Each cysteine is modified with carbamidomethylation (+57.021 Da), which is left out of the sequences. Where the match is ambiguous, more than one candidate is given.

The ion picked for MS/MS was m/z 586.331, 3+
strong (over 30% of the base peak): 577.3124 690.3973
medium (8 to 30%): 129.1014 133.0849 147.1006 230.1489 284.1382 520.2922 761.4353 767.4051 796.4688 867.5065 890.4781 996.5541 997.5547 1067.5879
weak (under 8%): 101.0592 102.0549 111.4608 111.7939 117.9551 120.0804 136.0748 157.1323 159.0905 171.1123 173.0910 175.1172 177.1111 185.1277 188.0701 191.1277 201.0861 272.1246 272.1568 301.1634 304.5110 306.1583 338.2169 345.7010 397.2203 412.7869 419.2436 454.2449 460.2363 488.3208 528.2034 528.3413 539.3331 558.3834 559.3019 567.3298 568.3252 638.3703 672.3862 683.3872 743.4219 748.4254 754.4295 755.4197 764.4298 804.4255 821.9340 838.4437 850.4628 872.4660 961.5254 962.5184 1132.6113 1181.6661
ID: TKPWIGLAEALGTLMR
ID confidence: 0.99
Mods: none
Elemental formula: C80H133N21O21S
Monoisotopic mass: 1755.9706 Da
Bonds covered: 11 of 15
Peptide ends: one end was not made by the enzyme
Identified fragments: 175.1172 y1, 306.1583 y2, 419.2436 y3, 520.2922 y4, 577.3124 y5, 690.3973 y6, 345.7010 y6²⁺, 761.4353 y7, 890.4781 y8, 961.5254 y9, 764.4298 y14²⁺, 230.1489 b2, 683.3872 b6, 796.4688 b7, 867.5065 b8, 996.5541 b9, 1067.5879 b10, 559.3019 y5-H2O, 672.3862 y6-H2O, 743.4219 y7-H2O, 872.4660 y8-H2O, 755.4197 y14-H2O²⁺, 157.1323 internal-LA-CO, 171.1123 internal-IG, 173.0910 internal-AE-CO, 185.1277 internal-LA, 201.0861 internal-AE, 272.1246 internal-AEA, 284.1382 internal-PW, 397.2203 internal-PWI, 454.2449 internal-PWIG, 567.3298 internal-PWIGL, 638.3703 internal-PWIGLA, 102.0549 Imm-E, 159.0905 Imm-W, 997.5547 b9 iso1

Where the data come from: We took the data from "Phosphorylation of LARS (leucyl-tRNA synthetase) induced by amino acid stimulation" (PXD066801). Species of origin: Homo sapiens. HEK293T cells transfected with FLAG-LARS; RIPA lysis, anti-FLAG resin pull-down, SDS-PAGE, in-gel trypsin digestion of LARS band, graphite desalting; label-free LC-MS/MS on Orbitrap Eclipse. The sample: strain: HEK293T; material: cells; genotype: overexpression of FLAG-tagged LARS; extract: anti-FLAG affinity purification, in-gel digest of LARS band. Digest: trypsin. For these measurements the instrument was Orbitrap Eclipse.